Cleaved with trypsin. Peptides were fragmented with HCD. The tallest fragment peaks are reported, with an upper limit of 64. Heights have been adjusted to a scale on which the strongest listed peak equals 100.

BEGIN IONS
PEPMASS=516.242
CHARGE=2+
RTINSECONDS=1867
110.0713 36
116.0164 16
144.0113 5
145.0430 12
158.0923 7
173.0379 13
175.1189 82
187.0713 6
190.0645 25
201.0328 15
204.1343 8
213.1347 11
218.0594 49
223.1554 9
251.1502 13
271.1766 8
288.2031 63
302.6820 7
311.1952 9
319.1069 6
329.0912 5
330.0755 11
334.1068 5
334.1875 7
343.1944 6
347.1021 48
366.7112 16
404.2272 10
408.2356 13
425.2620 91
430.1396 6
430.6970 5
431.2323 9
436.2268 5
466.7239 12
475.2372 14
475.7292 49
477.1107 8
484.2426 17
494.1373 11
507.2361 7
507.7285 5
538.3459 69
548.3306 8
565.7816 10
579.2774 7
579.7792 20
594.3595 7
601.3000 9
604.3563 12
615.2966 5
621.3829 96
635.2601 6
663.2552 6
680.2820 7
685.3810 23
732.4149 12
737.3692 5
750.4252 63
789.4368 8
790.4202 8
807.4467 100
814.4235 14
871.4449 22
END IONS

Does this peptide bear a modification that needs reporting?
Yes. Modification entry: carbamidomethylation on C1 and oxidation on M4.

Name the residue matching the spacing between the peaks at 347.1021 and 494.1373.
The peaks are 147.0352 apart, matching methionine (M) with oxidation with residue mass 147.0354.

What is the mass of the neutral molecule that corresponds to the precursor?
Evaluating 2 × (m/z − 1.00728) gives 1030.469 Da.

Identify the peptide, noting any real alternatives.
1. C[Carbamidomethyl]GEM[Oxidation]LHIR (high)

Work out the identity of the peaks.
110.0713	imm. H
158.0923	y1-NH3
175.1189	y1
187.0713	internal GE
190.0645	a2
218.0594	b2
223.1554	internal LH-CO
251.1502	internal LH
271.1766	y2-NH3
288.2031	y2
311.1952	y5-CH4SO 2+
319.1069	a3
329.0912	b3-H2O
334.1068	internal GEM[Oxidation]
343.1944	y5 2+
347.1021	b3
404.2272	y7-CH4SO 2+
408.2356	y3-NH3
425.2620	y3
430.1396	b4-CH4SO
436.2268	y7 2+
484.2426	parent-CH4SO 2+
494.1373	b4
507.2361	parent-H2O 2+
507.7285	parent-NH3 2+
538.3459	y4
621.3829	y5-CH4SO
680.2820	b6-CH4SO
685.3810	y5
750.4252	y6-CH4SO
807.4467	y7-CH4SO
814.4235	y6
871.4449	y7

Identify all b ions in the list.
b2, b3 and b4.

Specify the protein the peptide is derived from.
Aquaporin-3 (Aqp3, Q8R2N1, Mus musculus), residues 11 to 18.

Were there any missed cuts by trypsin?
No missed sites.